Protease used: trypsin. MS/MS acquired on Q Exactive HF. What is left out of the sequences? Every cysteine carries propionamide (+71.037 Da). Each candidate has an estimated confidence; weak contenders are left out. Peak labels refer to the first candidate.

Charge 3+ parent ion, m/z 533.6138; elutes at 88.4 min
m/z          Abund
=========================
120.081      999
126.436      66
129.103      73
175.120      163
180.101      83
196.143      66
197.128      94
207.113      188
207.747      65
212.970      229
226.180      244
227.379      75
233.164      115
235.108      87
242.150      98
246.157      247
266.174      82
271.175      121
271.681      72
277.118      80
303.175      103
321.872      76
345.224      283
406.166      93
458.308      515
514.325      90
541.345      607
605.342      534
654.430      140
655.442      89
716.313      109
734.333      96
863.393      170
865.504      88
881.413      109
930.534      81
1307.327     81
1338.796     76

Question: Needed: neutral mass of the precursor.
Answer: Applying (m/z − 1.00728) × 3 yields 1597.820 Da.

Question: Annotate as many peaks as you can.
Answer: y1 (175.120) | y2 (246.157) | y3 (345.224) | y4 (458.308) | y5 (605.342) | y5++ (303.175) | y7 (865.504) | b2 (242.150) | b6 (734.333) | b7 (881.413) | y5-CH4SO (541.345) | y5-CH4SO++ (271.175) | y6-CH4SO (654.430) | b6-H2O (716.313) | b7-H2O (863.393) | int SF-CO (207.113) | int SF (235.108) | int FE (277.118) | immonium F (120.081)

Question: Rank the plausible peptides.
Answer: QLSFEEFIM(+15.99)LVAR (0.99)

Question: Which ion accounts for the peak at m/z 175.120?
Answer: m/z 175.120 represents y1, namely the last residue (R), charge 1+.

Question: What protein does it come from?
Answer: Protein S100-A9 (S100A9, P28783), residues 73 to 85.